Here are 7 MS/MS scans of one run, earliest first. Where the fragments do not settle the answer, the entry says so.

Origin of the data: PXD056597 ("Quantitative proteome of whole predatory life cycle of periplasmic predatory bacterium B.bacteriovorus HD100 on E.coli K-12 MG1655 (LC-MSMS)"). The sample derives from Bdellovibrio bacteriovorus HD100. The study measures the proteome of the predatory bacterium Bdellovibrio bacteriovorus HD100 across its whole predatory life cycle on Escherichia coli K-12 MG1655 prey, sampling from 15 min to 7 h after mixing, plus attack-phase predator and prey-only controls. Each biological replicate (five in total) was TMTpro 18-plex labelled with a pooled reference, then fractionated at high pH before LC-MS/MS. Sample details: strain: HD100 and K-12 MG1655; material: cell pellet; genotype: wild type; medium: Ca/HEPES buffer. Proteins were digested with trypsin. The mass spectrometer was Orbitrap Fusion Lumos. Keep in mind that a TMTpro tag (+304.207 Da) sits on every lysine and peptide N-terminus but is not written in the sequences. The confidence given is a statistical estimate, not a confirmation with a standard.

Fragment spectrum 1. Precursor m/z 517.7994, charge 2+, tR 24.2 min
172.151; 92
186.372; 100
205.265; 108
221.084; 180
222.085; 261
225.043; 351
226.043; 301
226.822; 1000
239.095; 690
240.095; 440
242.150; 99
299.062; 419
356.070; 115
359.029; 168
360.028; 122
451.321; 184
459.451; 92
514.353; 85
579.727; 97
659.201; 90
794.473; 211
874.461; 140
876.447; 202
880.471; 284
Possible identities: no reliable match

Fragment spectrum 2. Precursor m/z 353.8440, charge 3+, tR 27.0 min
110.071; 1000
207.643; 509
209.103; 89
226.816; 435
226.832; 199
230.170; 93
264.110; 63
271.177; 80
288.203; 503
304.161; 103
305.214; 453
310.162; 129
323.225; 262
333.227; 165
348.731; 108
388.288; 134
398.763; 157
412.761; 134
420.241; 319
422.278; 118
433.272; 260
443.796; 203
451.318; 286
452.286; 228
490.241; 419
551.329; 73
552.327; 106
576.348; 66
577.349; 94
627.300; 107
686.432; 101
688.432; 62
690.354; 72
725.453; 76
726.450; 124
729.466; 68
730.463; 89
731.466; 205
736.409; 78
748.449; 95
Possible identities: none found

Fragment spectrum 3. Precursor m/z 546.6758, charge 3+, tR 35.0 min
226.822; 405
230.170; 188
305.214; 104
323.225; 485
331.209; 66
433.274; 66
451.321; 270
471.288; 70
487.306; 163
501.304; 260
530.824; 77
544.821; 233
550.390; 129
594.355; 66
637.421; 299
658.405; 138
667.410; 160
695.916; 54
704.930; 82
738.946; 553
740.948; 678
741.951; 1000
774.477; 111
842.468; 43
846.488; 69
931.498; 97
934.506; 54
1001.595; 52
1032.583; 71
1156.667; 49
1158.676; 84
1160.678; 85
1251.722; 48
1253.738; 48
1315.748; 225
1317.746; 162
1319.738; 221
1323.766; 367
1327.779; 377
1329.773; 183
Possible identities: no confident match

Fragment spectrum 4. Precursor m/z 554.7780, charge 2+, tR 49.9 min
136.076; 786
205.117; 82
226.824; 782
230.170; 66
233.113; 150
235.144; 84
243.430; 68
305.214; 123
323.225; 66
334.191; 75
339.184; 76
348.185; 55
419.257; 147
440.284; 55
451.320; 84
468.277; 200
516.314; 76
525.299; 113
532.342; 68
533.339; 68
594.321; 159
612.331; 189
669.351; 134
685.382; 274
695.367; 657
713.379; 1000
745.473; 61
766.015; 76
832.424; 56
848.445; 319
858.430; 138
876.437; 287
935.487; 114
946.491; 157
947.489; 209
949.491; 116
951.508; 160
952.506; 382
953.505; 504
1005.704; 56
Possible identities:
  YGSTYVD (75%)
Peak assignments: Imm-Y (136.076), y(2) (233.113), intact tag (305.214), a(1) (440.284), b(1) (468.277), b(2) (525.299), b(3)-H2O (594.321), b(3) (612.331), a(4) (685.382), b(4)-H2O (695.367), b(4) (713.379), a(5) (848.445), b(5)-H2O (858.430), b(5) (876.437)

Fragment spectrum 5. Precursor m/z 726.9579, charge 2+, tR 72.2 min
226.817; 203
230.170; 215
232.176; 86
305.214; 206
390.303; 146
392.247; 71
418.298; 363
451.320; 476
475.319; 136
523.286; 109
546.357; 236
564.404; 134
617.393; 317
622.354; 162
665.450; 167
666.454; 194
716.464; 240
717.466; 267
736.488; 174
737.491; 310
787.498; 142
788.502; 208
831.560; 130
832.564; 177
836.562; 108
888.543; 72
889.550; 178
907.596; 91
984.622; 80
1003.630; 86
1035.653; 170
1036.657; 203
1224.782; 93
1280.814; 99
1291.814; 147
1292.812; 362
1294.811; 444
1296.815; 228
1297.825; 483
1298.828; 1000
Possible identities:
  SMVPALVK (45%)
Peak assignments: intact tag (305.214), b(1) (392.247), y(1) (451.320), b(2) (523.286), b(3) (622.354), y(5) (831.560)
Looks chimeric with: LGAAVATLK, charge 2, m/z 726.48; its peaks: b(2) (475.319), b(3) (546.357), y(2) (564.404), b(4) (617.393), y(3) (665.450), b(5) (716.464), y(4) (736.488), b(6) (787.498), b(7) (888.543)

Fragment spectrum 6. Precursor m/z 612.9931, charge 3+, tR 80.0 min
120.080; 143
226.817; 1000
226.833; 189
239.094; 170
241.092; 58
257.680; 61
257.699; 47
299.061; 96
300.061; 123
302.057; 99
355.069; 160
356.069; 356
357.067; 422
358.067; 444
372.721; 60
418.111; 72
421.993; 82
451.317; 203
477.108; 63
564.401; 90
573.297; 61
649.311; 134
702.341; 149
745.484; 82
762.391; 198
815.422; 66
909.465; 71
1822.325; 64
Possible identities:
  DGDGLFLIEATPER (90%)
PTMs: only the fixed ones
Residues the ladder does not order: D1-G4, A10-R14
Peak assignments: Imm-F (120.080), y(5) (573.297), b(4) (649.311), y(6) (702.341), b(5) (762.391), y(7) (815.422), b(6) (909.465)

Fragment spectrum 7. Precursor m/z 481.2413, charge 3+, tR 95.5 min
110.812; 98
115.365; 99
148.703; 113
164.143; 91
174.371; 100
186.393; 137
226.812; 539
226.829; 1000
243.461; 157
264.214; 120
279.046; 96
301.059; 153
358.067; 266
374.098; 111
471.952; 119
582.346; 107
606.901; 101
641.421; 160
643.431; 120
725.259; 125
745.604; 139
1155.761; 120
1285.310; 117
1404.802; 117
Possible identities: none found